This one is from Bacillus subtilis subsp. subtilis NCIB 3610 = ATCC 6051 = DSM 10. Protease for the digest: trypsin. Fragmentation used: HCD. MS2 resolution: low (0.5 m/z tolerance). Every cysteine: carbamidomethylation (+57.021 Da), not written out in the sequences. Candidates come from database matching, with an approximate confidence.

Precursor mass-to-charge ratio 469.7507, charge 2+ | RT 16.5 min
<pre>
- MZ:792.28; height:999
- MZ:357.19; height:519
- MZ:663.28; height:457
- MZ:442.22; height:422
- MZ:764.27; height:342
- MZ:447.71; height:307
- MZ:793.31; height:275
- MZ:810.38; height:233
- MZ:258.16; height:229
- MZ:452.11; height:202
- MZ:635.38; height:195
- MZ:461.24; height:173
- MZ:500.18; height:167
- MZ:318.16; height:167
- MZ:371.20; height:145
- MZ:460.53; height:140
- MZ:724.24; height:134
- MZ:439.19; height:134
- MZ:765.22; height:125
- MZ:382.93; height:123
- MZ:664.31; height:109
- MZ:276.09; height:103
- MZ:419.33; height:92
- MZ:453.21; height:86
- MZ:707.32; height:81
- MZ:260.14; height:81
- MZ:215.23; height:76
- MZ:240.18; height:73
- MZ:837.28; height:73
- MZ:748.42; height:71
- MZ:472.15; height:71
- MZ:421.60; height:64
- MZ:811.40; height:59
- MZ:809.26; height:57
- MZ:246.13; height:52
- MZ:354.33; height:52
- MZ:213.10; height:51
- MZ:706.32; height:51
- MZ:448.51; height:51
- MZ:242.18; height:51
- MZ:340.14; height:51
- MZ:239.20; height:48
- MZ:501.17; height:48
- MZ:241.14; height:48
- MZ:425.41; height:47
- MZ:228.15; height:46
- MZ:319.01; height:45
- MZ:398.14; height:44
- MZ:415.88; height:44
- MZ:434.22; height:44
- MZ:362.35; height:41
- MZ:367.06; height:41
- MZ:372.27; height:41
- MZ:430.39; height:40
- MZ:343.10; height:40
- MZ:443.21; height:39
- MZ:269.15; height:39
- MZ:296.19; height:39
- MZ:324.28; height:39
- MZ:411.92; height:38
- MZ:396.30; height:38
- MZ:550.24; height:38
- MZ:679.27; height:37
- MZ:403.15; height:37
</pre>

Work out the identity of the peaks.
215.23 b2, 258.16 y2-H2O, 276.09 y2, 343.10 a3, 371.20 b3, 372.27 b3 isotope, 419.33 y6++, 439.19 y3, 460.53 precursor-H2O++, 500.18 b4, 501.17 b4 isotope, 550.24 y4-H2O, 663.28 b5, 664.31 b5 isotope, 706.32 y5-H2O, 707.32 y5-NH3, 724.24 y5, 792.28 b6, 793.31 b6 isotope

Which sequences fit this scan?
TLREYEK
Confidence: high

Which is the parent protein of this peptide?
Uncharacterized ABC transporter ATP-binding protein YfmR (yfmR, O06476), residues 97 to 103.

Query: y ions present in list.
y2, y3, y5 and y6.